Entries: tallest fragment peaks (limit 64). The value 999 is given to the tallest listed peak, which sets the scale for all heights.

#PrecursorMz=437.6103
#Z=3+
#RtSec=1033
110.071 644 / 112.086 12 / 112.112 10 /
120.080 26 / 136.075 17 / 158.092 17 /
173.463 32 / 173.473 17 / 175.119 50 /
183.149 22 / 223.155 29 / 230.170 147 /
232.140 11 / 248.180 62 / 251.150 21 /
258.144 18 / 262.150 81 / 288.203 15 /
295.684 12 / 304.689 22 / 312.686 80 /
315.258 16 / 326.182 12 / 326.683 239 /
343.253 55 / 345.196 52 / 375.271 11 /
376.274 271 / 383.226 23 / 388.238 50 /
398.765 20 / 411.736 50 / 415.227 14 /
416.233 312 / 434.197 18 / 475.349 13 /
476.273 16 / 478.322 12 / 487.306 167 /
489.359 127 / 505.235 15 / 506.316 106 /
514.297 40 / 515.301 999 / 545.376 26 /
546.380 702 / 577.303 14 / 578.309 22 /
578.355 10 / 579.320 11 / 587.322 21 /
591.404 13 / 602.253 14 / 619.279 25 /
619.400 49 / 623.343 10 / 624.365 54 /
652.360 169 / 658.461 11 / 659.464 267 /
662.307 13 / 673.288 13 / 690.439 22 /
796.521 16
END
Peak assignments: immonium H at 110.071, HL-CO internal at 223.155, cleaved tag at 230.170, HL internal at 251.150, b4++ at 326.683, b1 at 345.196, y1 at 376.274, b5++ at 383.226, a2 at 388.238, y5++ at 398.765, b6++ at 411.736, b2 at 416.233, a3 at 487.306, y2 at 489.359, b3 at 515.301, y3 at 546.380, a4 at 624.365, b4 at 652.360, y4 at 659.464, y5 at 796.521
Sequence: (tmt)-DAVHLGLK(tmt)
Conf.: 99%
Also possible: none
Calculated mass: 1309.8124 Da
Precursor error: -2.5 ppm
Share of listed intensity explained: 80%
Backbone bonds with an ion: 7 of 7
Organism: Chaetomium thermophilum
Neutral mass: 1309.809 Da

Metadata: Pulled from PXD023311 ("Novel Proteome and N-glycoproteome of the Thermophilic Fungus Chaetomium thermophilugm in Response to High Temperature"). Material from Thermochaetoides thermophila was analysed. Sample conditions: strain: CGMCC 3.17990; material: mycelium; medium: CCM medium; time: 3 days growth; temperature: 30, 50 and 55 °C mixed in one TMT set; fraction: 10. Protease for the digest: trypsin. Spectra were recorded on Q Exactive Plus using HCD fragmentation.